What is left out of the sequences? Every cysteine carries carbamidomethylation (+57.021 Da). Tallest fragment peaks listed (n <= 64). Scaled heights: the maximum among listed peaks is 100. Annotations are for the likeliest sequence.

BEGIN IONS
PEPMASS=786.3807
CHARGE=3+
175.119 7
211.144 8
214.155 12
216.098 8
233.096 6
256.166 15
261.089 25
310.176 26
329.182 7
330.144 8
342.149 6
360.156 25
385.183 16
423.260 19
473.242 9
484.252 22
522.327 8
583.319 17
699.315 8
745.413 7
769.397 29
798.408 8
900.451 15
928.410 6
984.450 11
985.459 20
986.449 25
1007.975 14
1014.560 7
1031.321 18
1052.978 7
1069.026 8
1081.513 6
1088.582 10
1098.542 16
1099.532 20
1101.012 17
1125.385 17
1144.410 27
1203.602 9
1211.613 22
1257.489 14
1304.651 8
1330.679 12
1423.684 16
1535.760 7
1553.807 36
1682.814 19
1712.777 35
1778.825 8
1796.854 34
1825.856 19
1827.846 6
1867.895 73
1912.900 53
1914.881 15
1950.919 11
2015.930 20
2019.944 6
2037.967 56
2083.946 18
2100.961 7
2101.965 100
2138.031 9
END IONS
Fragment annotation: {"2101.965": "y19", "1867.895": "y17", "2037.967": "y19-CH4SO", "1796.854": "y16", "310.176": "y2", "423.260": "y3", "1682.814": "y15", "2083.946": "y19-H2O", "1101.012": "y20²⁺", "256.166": "b3", "1007.975": "y18²⁺", "1950.919": "y18-CH4SO", "1088.582": "y9", "1203.602": "y10", "1069.026": "y20-CH4SO²⁺", "522.327": "y4", "1304.651": "y11"}
Peptide call: GVVSM(ox)ANSGPHTN(deam)GSQFFVLYK [98%]
PTMs: oxidation on M5 and deamidation on N13; Molecular formula: C105H157N27O33S; Precursor error: +1.9 ppm; Share of listed intensity explained: 38%; Bond coverage: 12 of 21; Neutral mass: 2356.120 Da; Residues whose order the peaks leave open: G1-V2, S8-H11, G14-F18, Y21-K22

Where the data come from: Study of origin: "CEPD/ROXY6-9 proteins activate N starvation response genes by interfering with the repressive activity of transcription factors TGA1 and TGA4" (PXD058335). Biological source: Arabidopsis thaliana. Roots labeled with 150 µM biotin for 1 h; streptavidin bead enrichment of biotinylated proteins, SDS-PAGE in-gel trypsin digest, C18 StageTip cleanup; nanoLC-MS/MS on Q Exactive HF, DDA top10 HCD. Digestion of the proteins employed trypsin. What were the spectra measured on? Q Exactive HF. Multiply charged fragments may be listed at their singly charged m/z, since the data were charge-deconvoluted.